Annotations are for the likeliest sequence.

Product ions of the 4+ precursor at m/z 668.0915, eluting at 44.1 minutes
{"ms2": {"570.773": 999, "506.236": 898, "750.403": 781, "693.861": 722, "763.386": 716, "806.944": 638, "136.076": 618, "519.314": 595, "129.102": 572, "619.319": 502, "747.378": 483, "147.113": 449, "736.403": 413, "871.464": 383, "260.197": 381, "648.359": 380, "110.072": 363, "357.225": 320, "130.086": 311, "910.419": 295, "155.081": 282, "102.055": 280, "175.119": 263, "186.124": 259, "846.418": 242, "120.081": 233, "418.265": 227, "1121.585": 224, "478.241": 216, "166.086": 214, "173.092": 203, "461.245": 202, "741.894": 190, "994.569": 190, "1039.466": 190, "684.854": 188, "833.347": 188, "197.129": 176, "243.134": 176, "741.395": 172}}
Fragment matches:
ion	m/z
y1 +K	147.113
y2 +L	260.197
y4 +SA	418.265
y5 +T	519.314
y6 +E	648.359
y7 +D	763.386
y8 +M[Oxidation]	910.419
y9 +E	1039.466
y1-18	129.102
y1-17	130.086
y8-64	846.418
b5-18	506.236
b6-18	619.319
b7-18	747.378
b13-18^2	693.861
b14-18^2	750.403
b15-18^2	806.944
b16-18^2	871.464
a1	102.055
a2	173.092
int LE	243.134
H immonium	110.072
Suggested sequence: EASVHIQLEGRPSILEM[Oxidation]DETSALK
Match probability: 90%
Elemental formula: C113H189N31O41S; Calculated monoisotopic mass: 2668.3378 Da; Intensity explained: 65%; Cleavages seen: 8 of 23; Protein match: Integrin alpha-4 (ITGA4, P13612); Location: 912-935; Species: Homo sapiens; Neutral mass: 2668.337 Da

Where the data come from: The protease used was trypsin. The experiment used HCD for fragmentation.